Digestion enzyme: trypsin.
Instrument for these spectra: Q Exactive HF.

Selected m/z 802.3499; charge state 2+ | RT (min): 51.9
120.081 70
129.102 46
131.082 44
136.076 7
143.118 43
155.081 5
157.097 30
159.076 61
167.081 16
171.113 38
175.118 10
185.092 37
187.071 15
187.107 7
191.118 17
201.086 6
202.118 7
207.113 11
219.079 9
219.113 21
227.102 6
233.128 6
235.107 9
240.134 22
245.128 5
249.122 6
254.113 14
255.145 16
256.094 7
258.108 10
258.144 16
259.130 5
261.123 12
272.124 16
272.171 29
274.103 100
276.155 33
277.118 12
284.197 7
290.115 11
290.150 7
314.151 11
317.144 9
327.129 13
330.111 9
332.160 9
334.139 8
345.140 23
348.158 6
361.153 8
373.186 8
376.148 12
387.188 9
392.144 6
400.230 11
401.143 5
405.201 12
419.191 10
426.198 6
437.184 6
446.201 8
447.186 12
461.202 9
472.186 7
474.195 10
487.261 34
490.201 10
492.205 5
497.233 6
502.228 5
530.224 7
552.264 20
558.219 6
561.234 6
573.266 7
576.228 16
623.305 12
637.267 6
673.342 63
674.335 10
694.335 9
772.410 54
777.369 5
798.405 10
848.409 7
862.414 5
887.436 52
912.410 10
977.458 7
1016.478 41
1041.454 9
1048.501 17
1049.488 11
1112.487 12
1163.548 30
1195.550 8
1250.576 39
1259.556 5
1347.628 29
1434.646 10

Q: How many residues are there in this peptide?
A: 15 amino acid residues.

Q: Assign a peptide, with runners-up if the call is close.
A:
  SADAFAEAM[Oxidation]AAFEKE - 99%

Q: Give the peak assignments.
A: 276.155 = y2, 405.201 = y3, 552.264 = y4, 623.305 = y5, 694.335 = y6, 912.410 = y8, 1041.454 = y9, 1112.487 = y10, 1259.556 = y11, 159.076 = b2, 274.103 = b3, 345.140 = b4, 492.205 = b5, 258.144 = y2-H2O, 259.130 = y2-NH3, 387.188 = y3-H2O, 848.409 = y8-CH4SO, 977.458 = y9-CH4SO, 256.094 = b3-H2O, 327.129 = b4-H2O, 474.195 = b5-H2O, 131.082 = a2, 317.144 = a4, 254.113 = internal-AEA-H2O, 258.108 = internal-ADA, 272.124 = internal-AEA, 290.115 = internal-AM[Oxidation]A, 290.150 = internal-AFA, 334.139 = internal-DAF, 361.153 = internal-AM[Oxidation]AA, 419.191 = internal-AFAE, 437.184 = internal-M[Oxidation]AAF, 120.081 = imm. F
Further peaks fit a co-eluting peptide: AVSPSFEDVWSQPR, 2+, precursor 802.89. Ions: 171.113 = b2, 175.118 = y1, 272.171 = y2, 400.230 = y3, 487.261 = y4, 673.342 = y5, 772.410 = y6, 887.436 = y7, 1016.478 = y8, 1163.548 = y9, 1250.576 = y10, 1347.628 = y11